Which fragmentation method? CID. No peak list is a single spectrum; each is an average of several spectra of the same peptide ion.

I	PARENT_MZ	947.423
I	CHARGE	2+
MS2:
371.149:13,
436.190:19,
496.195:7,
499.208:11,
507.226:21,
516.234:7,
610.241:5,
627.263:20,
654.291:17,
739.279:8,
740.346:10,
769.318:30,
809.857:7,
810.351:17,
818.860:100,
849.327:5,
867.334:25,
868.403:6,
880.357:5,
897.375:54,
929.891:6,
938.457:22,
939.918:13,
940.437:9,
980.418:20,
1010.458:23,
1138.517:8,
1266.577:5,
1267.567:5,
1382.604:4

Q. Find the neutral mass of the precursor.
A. Evaluating 2 × (m/z − 1.00728) gives 1892.831 Da.

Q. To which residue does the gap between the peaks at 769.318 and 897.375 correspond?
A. A gap of 128.057 fits glutamine (Q), residue mass 128.059.

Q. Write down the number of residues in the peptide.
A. 16 residues long.

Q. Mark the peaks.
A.
371.149  internal-PGTD
436.190  y3
496.195  b5-NH3
499.208  internal-PGTDQ
507.226  y4
610.241  b6-H2O
627.263  internal-PGTDQQ
654.291  y5
739.279  b7-NH3
769.318  y6
809.857  y14-H2O++
810.351  y14-NH3++
818.860  y14++
867.334  b8-NH3
880.357  y7-NH3
897.375  y7
980.418  b9-NH3
1010.458  y8
1138.517  y9
1266.577  y10
1267.567  y10 isotope

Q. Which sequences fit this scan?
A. QEPGTDQQIQDFAC(+57.02)TR (confident)